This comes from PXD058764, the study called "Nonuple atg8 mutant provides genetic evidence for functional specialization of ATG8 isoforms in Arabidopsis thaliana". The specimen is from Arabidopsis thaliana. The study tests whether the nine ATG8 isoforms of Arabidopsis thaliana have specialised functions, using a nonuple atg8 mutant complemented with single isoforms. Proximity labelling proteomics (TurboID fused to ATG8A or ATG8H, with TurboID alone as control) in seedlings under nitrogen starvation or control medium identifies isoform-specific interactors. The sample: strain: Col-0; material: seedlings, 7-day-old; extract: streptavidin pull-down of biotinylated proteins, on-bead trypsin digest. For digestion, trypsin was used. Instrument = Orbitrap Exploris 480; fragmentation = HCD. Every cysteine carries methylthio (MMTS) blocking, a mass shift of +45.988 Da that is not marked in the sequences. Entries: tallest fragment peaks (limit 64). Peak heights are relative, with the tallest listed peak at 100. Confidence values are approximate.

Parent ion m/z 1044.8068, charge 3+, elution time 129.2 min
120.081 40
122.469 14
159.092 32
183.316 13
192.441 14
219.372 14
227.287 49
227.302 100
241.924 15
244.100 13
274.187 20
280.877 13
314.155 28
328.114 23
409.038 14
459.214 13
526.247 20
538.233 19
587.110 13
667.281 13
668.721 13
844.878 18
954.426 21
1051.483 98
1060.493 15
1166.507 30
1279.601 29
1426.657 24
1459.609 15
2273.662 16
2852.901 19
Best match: MSLWYEHLGMLDETFLDPSSLECIEK
Conf.: 90%
PTMs: only the fixed ones
Molecular formula: C139H210N30O44S4
Error: -0.5 ppm
Intensity explained: 50%
Cleavages seen: 8 of 25
Measured neutral mass: 3131.399 Da
Stretches of unproven order: M1-L8, G9-T14, S19-L21, C23-K26
Marked peaks:
immonium F 120.081
immonium W 159.092
b3-18 314.155
y9^2 526.247
y4 538.233
y5 667.281
b14-18^2 844.878
y8 954.426
y9 1051.483
b8 1060.493
y10 1166.507
y11 1279.601
y12 1426.657